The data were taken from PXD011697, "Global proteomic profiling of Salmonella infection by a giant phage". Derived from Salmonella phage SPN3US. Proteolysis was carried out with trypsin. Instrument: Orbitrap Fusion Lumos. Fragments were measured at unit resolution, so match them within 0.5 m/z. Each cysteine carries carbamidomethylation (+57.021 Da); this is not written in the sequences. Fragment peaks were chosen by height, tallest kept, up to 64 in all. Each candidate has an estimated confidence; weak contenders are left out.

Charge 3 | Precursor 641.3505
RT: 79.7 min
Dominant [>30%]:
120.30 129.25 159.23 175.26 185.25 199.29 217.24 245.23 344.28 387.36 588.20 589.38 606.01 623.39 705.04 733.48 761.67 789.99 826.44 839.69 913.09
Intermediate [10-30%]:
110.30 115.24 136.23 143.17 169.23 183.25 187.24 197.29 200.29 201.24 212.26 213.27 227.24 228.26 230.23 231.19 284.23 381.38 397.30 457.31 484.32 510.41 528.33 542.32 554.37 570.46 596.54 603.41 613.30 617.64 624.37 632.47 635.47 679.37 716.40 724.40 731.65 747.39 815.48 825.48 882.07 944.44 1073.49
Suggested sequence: PFVLGPTHEEVITDLVR (confident, 99%)
PTMs: none
Matched intensity: 45%
Backbone bonds with an ion: 11 of 16
Neutral mass: 1921.030 Da
Order not fixed by the main ion series: P6-T7, H8-E10, T13-D14, L15-V16
Peak annotations:
175.26,y1
387.36,y3
603.41,y5
716.40,y6
815.48,y7
606.01,y10 2+
705.04,y12 2+
733.48,y13 2+
789.99,y14 2+
839.69,y15 2+
913.09,y16 2+
245.23,b2
344.28,b3
457.31,b4
554.37,b10 2+
484.32,y4-H2O
227.24,b2-H2O
217.24,a2
635.47,prec-H2O 3+
120.30,imm. F